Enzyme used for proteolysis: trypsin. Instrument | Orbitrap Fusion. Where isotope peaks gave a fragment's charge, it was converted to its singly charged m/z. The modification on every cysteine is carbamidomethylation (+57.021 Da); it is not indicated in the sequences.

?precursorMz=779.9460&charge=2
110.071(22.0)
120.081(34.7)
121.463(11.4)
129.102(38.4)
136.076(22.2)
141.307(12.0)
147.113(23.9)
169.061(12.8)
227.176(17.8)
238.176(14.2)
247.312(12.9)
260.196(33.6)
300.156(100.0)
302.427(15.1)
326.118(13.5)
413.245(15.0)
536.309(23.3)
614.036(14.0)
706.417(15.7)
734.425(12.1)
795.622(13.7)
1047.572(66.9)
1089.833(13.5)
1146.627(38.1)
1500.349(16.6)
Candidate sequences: {"ADILVNNLGIFELK": "high"}
Mods: none
Theoretical neutral mass: 1557.8766 Da
Precursor error: +0.5 ppm
Backbone bonds with an ion: 7 of 13
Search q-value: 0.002
Observed mass: 1557.877 Da
Fragment ions: [(147.11, "y1"), (260.20, "y2"), (536.31, "y4"), (706.42, "y6"), (1047.57, "y9"), (300.16, "b3"), (413.25, "b4"), (129.10, "y1-H2O"), (169.06, "b2-H2O"), (227.18, "internal-IL"), (120.08, "immonium F")]